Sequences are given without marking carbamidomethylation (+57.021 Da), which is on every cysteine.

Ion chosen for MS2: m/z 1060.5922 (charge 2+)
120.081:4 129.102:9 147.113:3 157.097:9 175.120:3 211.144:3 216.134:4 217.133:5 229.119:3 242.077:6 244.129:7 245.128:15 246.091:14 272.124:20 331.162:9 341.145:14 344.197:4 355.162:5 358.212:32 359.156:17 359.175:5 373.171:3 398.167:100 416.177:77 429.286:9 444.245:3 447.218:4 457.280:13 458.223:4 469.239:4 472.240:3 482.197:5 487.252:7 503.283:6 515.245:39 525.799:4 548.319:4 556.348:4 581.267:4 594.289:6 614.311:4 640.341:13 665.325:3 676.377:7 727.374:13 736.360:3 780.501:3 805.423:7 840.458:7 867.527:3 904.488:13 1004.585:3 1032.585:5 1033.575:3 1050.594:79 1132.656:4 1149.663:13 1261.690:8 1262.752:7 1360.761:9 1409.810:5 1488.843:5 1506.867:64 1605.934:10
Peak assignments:
398.167,b4-H2O
1050.594,y9
416.177,b4
1506.867,y13
515.245,b5
358.212,internal-PFL
272.124,b2
359.156,b3
245.128,internal-PF
341.145,b3-H2O
457.280,internal-VPFL
640.341,y5
1149.663,y10
727.374,y6
1605.934,y14
331.162,a3
157.097,b1
129.102,a1
840.458,y7
676.377,internal-PLLSHQ
244.129,a2
487.252,a5
1262.752,y11
503.283,y4
1032.585,y9-H2O
217.133,internal-PF-CO
1409.810,y12
482.197,internal-SHQE
614.311,b6
344.197,internal-VPF
548.319,internal-PLLSH
120.081,immonium F
525.799,y9^2+
1033.575,y9-NH3
211.144,internal-PL
147.113,y1
229.119,internal-EV
Best candidate: [Carbamyl]-IDSGVVPFLVPLLSHQEVK
How sure: almost certain, 99%
Error: +1.0 ppm | Intensity explained: 81% | From protein: Importin subunit alpha-4 (KPNA3, O00505) | Protein positions: 281-299 | Neutral mass: 2119.170 Da

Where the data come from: The material is from Homo sapiens. The sample: clinical group: histologically normal; time: adult; material: monocytes; extract: basic reversed-phase peptide fractionation; method: basic reversed-phase fractionation, LTQ Orbitrap Elite; fraction: 06. Fragmentation mode: HCD.